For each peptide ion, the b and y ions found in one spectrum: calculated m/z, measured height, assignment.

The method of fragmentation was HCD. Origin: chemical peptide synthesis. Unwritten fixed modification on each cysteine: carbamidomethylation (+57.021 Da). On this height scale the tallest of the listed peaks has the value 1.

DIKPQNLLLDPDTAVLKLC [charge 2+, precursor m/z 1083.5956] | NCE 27
179.048  0.090 y1
292.133  0.090 y2
420.228  0.310 y3
533.312  0.290 y4
582.325  0.050 b5
632.380  0.070 y5
703.417  0.050 y6
767.909  0.110 b14²⁺
804.465  0.170 y7
809.452  0.130 b7
817.443  0.230 b15²⁺
873.985  0.110 b16²⁺
905.493  0.500 y16²⁺
922.536  0.160 b8
938.033  0.120 b17²⁺
969.540  0.250 y17²⁺
994.575  1.000 b18²⁺
1016.544  0.930 y9
1026.082  0.380 y18²⁺
1035.620  0.260 b9
1131.571  0.220 y10
1150.647  0.850 b10
1244.656  0.140 y11
1357.740  0.160 y12
1362.726  0.120 b12
1633.880  0.140 b15
1746.964  0.200 b16
1809.978  0.300 y16

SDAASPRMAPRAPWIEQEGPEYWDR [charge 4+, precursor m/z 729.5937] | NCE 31
175.119  0.350 y1
203.066  0.360 b2
274.103  0.150 b3
290.146  0.160 y2
320.148  0.030 y4²⁺
345.140  0.040 b4
432.173  0.020 b5
433.196  0.660 y6²⁺
461.706  0.190 y7²⁺
476.225  0.460 y3
498.914  0.030 b14³⁺
570.783  0.030 b11²⁺
579.623  0.030 b16³⁺
590.257  0.010 y9²⁺
606.301  0.040 b12²⁺
639.289  0.630 y4
654.828  0.010 b13²⁺
665.323  0.030 b18³⁺
747.867  0.800 b14²⁺
768.331  0.220 y5
804.409  0.780 b15²⁺
828.734  0.010 y20³⁺
857.745  0.040 y21³⁺
865.384  0.680 y6
868.930  1.000 b16²⁺
876.076  0.050 b23³⁺
881.424  0.110 y22³⁺
887.404  0.020 b9
905.103  0.250 y23³⁺
922.405  0.750 y7
932.960  0.400 b17²⁺
943.445  0.050 y24³⁺
997.481  0.270 b18²⁺
1014.982  0.020 y16²⁺
1025.992  0.370 b19²⁺
1051.448  0.270 y8
1139.039  0.050 b21²⁺
1140.558  0.020 b11
1179.506  0.090 y9
1308.549  0.030 y10

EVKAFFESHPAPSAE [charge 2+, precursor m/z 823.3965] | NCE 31
148.060  0.060 y1
219.098  0.080 y2
229.118  0.050 b2
306.130  0.050 y3
357.213  0.060 b3
403.182  1.000 y4
428.250  0.260 b4
474.219  0.080 y5
538.264  0.020 b9²⁺
571.272  0.480 y6
575.319  0.050 b5
622.309  0.030 b11²⁺
708.331  0.070 y7
709.341  0.190 y13²⁺
749.870  0.020 b14²⁺
795.363  0.110 y8
924.406  0.100 y9
938.462  0.020 b8
1071.474  0.230 y10
1075.521  0.100 b9
1218.543  0.270 y11
1243.611  0.120 b11
1289.580  0.240 y12
1417.675  0.040 y13

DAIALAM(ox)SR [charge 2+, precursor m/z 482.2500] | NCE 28
187.071  0.180 b2
262.151  0.020 y2
297.157  0.030 y5²⁺
300.155  0.310 b3
332.676  0.020 y6²⁺
371.193  0.190 b4
389.218  0.060 y7²⁺
409.186  0.070 y3
480.223  0.390 y4
484.277  0.020 b5
593.308  0.510 y5
664.345  1.000 y6
777.429  0.090 y7

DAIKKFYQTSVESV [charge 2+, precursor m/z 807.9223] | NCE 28
118.086  0.200 y1
187.071  0.271 b2
205.118  0.482 y2
300.155  0.294 b3
334.161  0.259 y3
428.250  0.047 b4
433.229  0.071 y4
497.771  0.035 b8²⁺
520.261  0.071 y5
556.345  0.188 b5
591.811  0.224 b10²⁺
621.309  0.118 y6
641.346  0.353 b11²⁺
658.348  0.118 y11²⁺
703.414  0.247 b6
705.867  1.000 b12²⁺
714.890  0.094 y12²⁺
749.368  0.577 y7
750.409  0.129 y13²⁺
866.477  0.259 b7
912.431  0.047 y8
994.536  0.294 b8
1095.583  0.224 b9
1182.615  0.129 b10
1187.594  0.118 y10
1281.684  0.165 b11
1315.689  0.071 y11
1410.726  0.059 b12

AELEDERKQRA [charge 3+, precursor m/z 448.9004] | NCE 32
201.087  0.170 b2
314.171  0.010 b3
329.709  0.040 y5²⁺
394.230  0.390 y6²⁺
451.744  0.150 y7²⁺
516.265  0.290 y8²⁺
572.807  1.000 y9²⁺
628.323  0.140 b10²⁺
637.328  0.300 y10²⁺

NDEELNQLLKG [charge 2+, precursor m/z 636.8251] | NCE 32
204.134  1.000 y2
230.077  0.880 b2
317.218  0.370 y3
359.120  0.500 b3
430.302  0.180 y4
488.162  0.270 b4
558.361  0.140 y5
672.404  0.500 y6
785.488  0.450 y7
843.348  0.090 b7
914.531  0.550 y8
956.432  0.110 b8
1043.573  0.410 y9
1158.600  0.110 y10

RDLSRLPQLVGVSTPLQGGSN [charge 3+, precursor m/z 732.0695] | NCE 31
133.061  0.740 y1
220.093  0.640 y2
272.135  0.140 b2
277.114  0.160 y3
314.680  0.020 b5²⁺
334.136  0.460 y4
371.222  0.020 b6²⁺
462.194  0.310 y5
483.778  0.050 b8²⁺
575.278  0.020 y6
589.854  0.210 b10²⁺
618.365  0.140 b11²⁺
628.353  0.030 b5
667.899  0.330 b12²⁺
672.331  0.300 y7
711.415  0.210 b13²⁺
741.437  0.020 b6
761.939  1.000 b14²⁺
773.379  0.020 y8
810.465  0.030 b15²⁺
867.007  0.610 b16²⁺
931.036  0.660 b17²⁺
959.547  0.160 b18²⁺
988.058  0.190 b19²⁺
1031.574  0.070 b20²⁺

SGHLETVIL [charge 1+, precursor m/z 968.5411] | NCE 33
282.120  1.000 b3
395.204  0.390 b4
524.246  0.440 b5
625.294  0.360 b6
724.362  0.230 b7
837.446  0.080 b8

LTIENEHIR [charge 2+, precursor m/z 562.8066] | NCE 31
175.119  0.230 y1
215.139  0.560 b2
288.203  0.150 y2
328.223  0.020 b3
334.677  0.060 y5²⁺
399.199  0.150 y6²⁺
425.262  0.210 y3
455.741  0.730 y7²⁺
457.266  0.040 b4
506.265  0.550 y8²⁺
554.305  0.390 y4
668.347  0.550 y5
797.390  1.000 y6
837.410  0.040 b7
910.474  0.890 y7
950.494  0.030 b8
1011.522  0.240 y8